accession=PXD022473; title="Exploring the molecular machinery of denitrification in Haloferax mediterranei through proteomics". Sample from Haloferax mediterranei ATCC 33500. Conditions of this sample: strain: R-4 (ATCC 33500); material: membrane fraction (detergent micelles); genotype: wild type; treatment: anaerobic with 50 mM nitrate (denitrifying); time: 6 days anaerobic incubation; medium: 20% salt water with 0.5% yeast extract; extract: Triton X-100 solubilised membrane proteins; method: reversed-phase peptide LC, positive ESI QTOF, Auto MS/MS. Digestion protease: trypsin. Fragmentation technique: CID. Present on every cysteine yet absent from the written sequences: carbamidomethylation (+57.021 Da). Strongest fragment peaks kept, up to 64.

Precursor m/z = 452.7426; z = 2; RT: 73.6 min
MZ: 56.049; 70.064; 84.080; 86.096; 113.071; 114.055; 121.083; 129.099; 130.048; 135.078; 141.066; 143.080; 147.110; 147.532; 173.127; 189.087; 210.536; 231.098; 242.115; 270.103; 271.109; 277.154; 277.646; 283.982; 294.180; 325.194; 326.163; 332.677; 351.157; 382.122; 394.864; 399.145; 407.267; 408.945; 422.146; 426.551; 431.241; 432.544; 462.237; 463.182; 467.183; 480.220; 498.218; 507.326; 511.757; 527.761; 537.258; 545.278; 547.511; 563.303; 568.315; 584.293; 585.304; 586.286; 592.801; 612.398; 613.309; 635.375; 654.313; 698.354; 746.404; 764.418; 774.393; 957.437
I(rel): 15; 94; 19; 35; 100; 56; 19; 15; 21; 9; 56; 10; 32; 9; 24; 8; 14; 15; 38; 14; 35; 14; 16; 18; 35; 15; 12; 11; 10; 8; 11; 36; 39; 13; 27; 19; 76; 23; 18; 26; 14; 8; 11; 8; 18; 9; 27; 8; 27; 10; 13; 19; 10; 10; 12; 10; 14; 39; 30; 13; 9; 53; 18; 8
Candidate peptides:
* (+43.01)-PEEVLFK (0.75)
Neutral mass: 903.471 Da
Peak annotations: imm. P = 70.064 | imm. K-NH3 = 84.080 | imm. L/I = 86.096 | a1 = 113.071 | b1 = 141.066 | y1 = 147.110 | a2 = 242.115 | y2-NH3 = 277.154 | y2 = 294.180 | b3 = 399.145 | y3 = 407.267 | b4 = 498.218 | y5 = 635.375 | y6-H2O = 746.404 | y6 = 764.418